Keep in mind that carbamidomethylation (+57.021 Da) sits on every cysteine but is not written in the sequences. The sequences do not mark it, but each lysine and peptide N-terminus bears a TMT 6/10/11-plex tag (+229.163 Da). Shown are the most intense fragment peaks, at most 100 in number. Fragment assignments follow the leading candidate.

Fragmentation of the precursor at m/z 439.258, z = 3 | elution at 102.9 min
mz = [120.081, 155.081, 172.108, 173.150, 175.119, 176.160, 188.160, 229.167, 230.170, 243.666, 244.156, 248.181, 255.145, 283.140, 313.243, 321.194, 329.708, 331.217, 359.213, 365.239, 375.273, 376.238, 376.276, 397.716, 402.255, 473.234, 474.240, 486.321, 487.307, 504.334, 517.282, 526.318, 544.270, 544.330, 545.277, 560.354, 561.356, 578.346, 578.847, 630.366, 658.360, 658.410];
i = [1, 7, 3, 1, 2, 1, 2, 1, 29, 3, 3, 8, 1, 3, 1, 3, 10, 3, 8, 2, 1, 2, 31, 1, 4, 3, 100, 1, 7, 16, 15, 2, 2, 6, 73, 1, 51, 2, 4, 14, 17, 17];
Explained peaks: 376.276: y1, 504.334: y2, 561.356: y3, 658.410: y4, 329.708: y4^2, 359.213: b1, 474.240: b2, 545.277: b3, 658.360: b4, 486.321: y2-H2O, 487.307: y2-NH3, 244.156: y2-NH3^2, 544.330: y3-NH3, 321.194: y4-NH3^2, 331.217: a1, 517.282: a3, 630.366: a4, 155.081: internal PG, 283.140: internal PGQ, 230.170: tag ion
Putative IDs:
- EDALPGQK	very strong
Modifications: only the fixed ones
Monoisotopic mass: 1314.7549 Da
Bonds covered: 7 of 7
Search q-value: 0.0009
Source protein: Basigin (BSG, P35613)
Location: 180-187
Measured neutral mass: 1314.752 Da
Order taken from the database: none

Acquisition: Derived from Homo sapiens. The proteins underwent trypsin digestion. The mass spectrometer used was Q Exactive, with HCD as the fragmentation method.